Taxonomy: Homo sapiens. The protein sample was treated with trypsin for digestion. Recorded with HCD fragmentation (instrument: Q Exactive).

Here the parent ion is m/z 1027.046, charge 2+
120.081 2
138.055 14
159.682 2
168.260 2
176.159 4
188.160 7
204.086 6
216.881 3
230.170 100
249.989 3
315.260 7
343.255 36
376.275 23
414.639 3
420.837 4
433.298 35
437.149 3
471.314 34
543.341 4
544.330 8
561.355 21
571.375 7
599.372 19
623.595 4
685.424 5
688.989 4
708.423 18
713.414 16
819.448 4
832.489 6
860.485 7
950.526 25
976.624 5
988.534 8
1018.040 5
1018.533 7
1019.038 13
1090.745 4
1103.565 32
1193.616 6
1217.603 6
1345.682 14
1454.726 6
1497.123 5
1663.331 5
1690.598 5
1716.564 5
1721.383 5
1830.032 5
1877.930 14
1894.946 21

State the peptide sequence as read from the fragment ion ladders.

Precursor record: m/z 1027.046 | charge 2+ | neutral mass 2052.077 Da.

Stepping through the y ions from the C-terminus, beginning from water plus a proton (19.018):
y1 376.275: +357.257 = K(+229.16)
y2 433.298: +57.023 = G
y3 561.355: +128.057 = Q
y4 708.423: +147.068 = F
y6 950.526: +242.103 = a gap, perhaps N + Q
y8 1193.616: +243.090 = a gap, perhaps D + Q, or E + N, or G + W
y10 1454.726: +261.110 = a gap, perhaps F + N
From the final y ion to the full peptide (MH+): 598.36 = a stretch that the mass alone does not identify

b series, N-terminal residue first, counted from a proton (1.007):
b1 343.255: +342.248 = L/I with the terminal +229.16
b2 471.314: +128.059 = Q
b3 599.372: +128.058 = Q
b4 713.414: +114.042 = N
b5 860.485: +147.071 = F
b6 988.534: +128.049 = Q
b7 1103.565: +115.031 = D
b8 1217.603: +114.038 = N

Given the precursor mass, the b ion at 1217.603 and the y ion at 708.423 break bonds that are 128.07 apart: Q

The match is the peptide [+229.1629]-LQQNFQDNQFQGK[+229.1629]. Its calculated mass is 2052.079 Da. Telling L from I takes more than these masses.

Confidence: 0.99
What each peak is: tag ion = 230.170; b1 = 343.255; y2 = 433.298; b2 = 471.314; b7 = 1103.565; y6 = 950.526; y1 = 376.275; y3 = 561.355; b3 = 599.372; y4 = 708.423; b4 = 713.414; b9 = 1345.682; precursor-NH3++ 13C = 1019.038; y3-NH3 = 544.330; b6 = 988.534; precursor-NH3++ = 1018.533; a3 = 571.375; a1 = 315.260; b5 = 860.485; y8 = 1193.616; b8 = 1217.603; y10 = 1454.726; a5 = 832.489; a4 = 685.424; precursor-H2O++ = 1018.040; y5-NH3 = 819.448; immonium F = 120.081